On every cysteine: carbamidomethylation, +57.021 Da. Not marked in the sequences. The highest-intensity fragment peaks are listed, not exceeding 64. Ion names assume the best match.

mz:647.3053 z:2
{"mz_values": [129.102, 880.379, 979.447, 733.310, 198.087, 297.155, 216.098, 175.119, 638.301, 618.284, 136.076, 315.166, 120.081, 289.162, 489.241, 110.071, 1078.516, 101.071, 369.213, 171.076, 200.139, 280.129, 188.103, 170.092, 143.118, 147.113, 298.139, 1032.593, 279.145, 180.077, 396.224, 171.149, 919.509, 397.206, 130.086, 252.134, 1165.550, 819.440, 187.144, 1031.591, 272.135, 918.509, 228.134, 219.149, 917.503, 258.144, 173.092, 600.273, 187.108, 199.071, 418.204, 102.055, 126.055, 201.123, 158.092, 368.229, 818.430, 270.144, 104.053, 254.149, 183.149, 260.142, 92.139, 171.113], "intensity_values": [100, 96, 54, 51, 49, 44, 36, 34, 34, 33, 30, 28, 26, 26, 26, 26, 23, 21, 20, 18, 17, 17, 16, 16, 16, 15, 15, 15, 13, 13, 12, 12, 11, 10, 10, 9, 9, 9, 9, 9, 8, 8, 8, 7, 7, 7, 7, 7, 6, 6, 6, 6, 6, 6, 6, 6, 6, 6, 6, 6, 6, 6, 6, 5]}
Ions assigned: 175.119 [y1] | 289.162 [y2] | 418.204 [y3] | 489.241 [y4] | 618.284 [y5] | 733.310 [y6] | 880.379 [y7] | 979.447 [y8] | 1078.516 [y9] | 1165.550 [y10] | 216.098 [b2] | 315.166 [b3] | 158.092 [y1-NH3] | 272.135 [y2-NH3] | 600.273 [y5-H2O] | 198.087 [b2-H2O] | 199.071 [b2-NH3] | 297.155 [b3-H2O] | 298.139 [b3-NH3] | 396.224 [b4-H2O] | 397.206 [b4-NH3] | 101.071 [a1] | 188.103 [a2] | 638.301 [parent-H2O²⁺] | 187.108 [internal SV] | 102.055 [imm E] | 120.081 [imm F]
Top candidate: QSVVFDEAENR
Est. probability: 99%
Modifications: none; Formula: C54H84N16O21; Calculated monoisotopic mass: 1292.5997 Da; Mass error: -2.8 ppm; Share of listed intensity explained: 58%; Bonds covered: 10 of 10; Protein match: Ornithine carbamoyltransferase (argF, C7G5Q1); Protein's organism: Roseburia intestinalis; Observed mass: 1292.596 Da; Order taken from the database: none

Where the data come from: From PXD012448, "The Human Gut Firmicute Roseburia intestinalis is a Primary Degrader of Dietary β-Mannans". The biological material was derived from Roseburia intestinalis L1-82. Sample conditions: strain: L1-82; genome: PRJNA30005; medium: YCFA with 0.5% glucose; time: mid-exponential phase. Proteins were digested with trypsin. Precursors were fragmented using HCD; instrument: Q Exactive.